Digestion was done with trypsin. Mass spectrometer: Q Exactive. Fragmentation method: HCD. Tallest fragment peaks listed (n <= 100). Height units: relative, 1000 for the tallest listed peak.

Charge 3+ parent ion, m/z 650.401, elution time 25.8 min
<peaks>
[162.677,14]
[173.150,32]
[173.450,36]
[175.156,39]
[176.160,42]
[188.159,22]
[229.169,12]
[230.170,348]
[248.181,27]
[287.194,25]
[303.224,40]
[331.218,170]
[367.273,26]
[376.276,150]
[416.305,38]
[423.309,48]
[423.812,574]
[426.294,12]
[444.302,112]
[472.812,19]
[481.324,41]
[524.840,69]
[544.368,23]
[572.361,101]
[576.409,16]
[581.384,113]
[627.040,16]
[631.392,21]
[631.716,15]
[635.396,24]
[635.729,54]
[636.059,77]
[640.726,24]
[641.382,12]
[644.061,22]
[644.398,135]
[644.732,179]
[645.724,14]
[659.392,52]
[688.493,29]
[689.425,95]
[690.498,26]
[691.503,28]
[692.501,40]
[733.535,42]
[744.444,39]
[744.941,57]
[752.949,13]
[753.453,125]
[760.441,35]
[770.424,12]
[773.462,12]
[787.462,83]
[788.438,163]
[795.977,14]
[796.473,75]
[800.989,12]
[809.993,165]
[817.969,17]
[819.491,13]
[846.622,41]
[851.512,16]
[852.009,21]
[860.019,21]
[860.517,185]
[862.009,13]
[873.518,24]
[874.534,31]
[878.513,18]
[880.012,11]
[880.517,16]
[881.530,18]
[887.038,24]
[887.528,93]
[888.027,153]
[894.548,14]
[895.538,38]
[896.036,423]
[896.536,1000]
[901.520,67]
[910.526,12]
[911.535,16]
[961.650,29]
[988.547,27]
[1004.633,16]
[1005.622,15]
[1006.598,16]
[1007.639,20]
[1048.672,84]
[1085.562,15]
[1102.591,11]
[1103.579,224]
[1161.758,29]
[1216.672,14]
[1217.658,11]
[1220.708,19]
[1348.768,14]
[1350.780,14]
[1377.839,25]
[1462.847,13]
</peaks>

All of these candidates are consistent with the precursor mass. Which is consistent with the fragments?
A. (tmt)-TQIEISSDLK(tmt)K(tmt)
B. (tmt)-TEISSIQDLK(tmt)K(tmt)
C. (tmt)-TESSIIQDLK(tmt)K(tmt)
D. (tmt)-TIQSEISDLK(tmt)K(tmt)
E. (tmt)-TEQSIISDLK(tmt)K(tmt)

D. How many b and y ions does each candidate match? 19 for A, 13 for B, 13 for C, 25 for D and 19 for E.

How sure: 99%
Identified fragments:
ion	m/z
intact tag	230.170
a1	303.224
b1	331.218
y2(2+)	367.273
y1	376.276
a2	416.305
y3(2+)	423.812
b2-H2O	426.294
b2	444.302
y4-NH3(2+)	472.812
y4(2+)	481.324
y5(2+)	524.840
a3	544.368
b3	572.361
y6(2+)	581.384
b4-H2O	641.382
precursor-H2O(3+)	644.398
precursor-NH3(3+)	644.732
b4	659.392
y8(2+)	689.425
y2	733.535
y9-H2O(2+)	744.444
y9-NH3(2+)	744.941
y9(2+)	753.453
a5	760.441
b5-H2O	770.424
b10(2+)	787.462
b5	788.438
y10-H2O(2+)	800.989
y10(2+)	809.993
y3	846.622
b6	901.520
y4	961.650
b7	988.547
y5	1048.672
b8-H2O	1085.562
b8	1103.579
y6	1161.758
b9	1216.672
y8	1377.839